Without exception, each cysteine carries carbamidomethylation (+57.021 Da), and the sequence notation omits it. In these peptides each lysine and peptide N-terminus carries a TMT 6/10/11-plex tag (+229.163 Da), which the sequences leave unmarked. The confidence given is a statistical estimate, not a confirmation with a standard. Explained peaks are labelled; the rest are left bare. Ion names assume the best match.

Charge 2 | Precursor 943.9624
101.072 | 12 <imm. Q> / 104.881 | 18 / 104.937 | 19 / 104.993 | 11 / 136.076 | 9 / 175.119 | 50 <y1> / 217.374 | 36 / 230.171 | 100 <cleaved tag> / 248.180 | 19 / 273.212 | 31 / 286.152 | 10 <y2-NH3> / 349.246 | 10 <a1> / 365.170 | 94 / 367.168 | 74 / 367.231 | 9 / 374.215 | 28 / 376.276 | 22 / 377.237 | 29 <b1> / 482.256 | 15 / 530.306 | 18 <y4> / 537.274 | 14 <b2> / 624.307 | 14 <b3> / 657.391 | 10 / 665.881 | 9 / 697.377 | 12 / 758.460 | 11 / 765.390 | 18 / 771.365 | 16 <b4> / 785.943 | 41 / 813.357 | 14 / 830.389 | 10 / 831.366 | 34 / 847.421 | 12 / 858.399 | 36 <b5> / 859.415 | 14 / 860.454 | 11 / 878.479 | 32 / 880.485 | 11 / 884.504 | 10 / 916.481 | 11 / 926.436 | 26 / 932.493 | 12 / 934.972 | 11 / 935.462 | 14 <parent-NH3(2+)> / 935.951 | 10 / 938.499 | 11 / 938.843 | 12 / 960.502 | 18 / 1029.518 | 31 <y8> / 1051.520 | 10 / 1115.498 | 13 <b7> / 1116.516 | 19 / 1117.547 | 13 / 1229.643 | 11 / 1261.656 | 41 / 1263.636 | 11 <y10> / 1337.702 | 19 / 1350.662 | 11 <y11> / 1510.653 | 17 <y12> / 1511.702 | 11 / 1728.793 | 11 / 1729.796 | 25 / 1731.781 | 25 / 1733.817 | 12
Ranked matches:
* FCSFSPCIEQVQR [confident, 99%]
Mods: only the fixed ones; Source protein: tRNA (adenine(58)-N(1))-methyltransferase catalytic subunit TRMT61A (Trmt61a, Q6AY46); Residues: 203-215; Species: Rattus norvegicus; Observed mass: 1885.910 Da; Residues the ladder does not order: P6-C7, I8-E9, Q10-Q12

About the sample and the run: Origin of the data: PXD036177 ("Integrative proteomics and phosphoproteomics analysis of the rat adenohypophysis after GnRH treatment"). Sample species: Rattus norvegicus. Recorded for this sample: material: adenohypophysis; multiplexed conditions: negative control and GnRH (gonadorelin) treated. The sample was digested using trypsin. Acquisition details: instrument Q Exactive HF, fragmentation HCD.